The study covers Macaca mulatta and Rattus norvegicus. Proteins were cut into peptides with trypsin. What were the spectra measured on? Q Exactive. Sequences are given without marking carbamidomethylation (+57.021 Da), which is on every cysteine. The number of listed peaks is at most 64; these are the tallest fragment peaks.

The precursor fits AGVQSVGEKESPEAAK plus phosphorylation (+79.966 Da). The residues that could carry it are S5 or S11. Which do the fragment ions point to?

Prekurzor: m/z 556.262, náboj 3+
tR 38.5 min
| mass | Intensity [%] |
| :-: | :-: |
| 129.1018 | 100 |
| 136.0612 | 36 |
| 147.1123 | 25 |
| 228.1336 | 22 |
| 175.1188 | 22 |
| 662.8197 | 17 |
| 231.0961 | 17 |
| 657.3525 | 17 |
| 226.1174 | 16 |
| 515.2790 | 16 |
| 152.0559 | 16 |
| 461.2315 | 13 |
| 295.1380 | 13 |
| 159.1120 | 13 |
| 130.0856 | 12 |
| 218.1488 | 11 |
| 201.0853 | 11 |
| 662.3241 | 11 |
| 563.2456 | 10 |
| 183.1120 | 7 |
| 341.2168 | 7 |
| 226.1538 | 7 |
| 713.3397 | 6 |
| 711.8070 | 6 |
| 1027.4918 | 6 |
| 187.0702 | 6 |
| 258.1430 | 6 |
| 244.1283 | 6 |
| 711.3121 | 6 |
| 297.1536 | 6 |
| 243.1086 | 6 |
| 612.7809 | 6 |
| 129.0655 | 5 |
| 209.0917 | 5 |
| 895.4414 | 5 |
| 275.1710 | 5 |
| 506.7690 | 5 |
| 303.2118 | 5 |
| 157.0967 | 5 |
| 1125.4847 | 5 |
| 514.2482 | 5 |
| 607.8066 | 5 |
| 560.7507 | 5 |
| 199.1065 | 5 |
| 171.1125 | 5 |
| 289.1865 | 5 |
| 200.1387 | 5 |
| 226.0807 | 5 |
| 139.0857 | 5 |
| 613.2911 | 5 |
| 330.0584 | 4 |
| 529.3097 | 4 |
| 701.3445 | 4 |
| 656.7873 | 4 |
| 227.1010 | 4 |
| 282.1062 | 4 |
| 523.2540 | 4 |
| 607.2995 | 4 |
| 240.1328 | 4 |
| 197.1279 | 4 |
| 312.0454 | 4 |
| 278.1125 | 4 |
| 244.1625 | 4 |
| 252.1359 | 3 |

Ion(s) y10^2 at 563.2456, y11^2 at 612.7809 and y10 at 1125.4847: match for S11, no match for S5. S11 is the modified position, so the peptide reads AGVQSVGEKES(ph)PEAAK.

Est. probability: 99%
Annotated peaks: y1-18 = 129.1018 | y1 = 147.1123 | b3 = 228.1336 | internal SVG-18 = 226.1174 | y5 = 515.2790 | y1-17 = 130.0856 | y2 = 218.1488 | y10^2 = 563.2456 | y7-98 = 713.3397 | y13-17^2 = 711.8070 | y10-98 = 1027.4918 | y5^2 = 258.1430 | internal SVG = 244.1283 | y13-18^2 = 711.3121 | y11^2 = 612.7809 | b2 = 129.0655 | y10 = 1125.4847 | y10-98^2 = 514.2482 | y12-98^2 M+1 = 607.8066 | y3 = 289.1865 | a3 = 200.1387 | y12-98^2 = 607.2995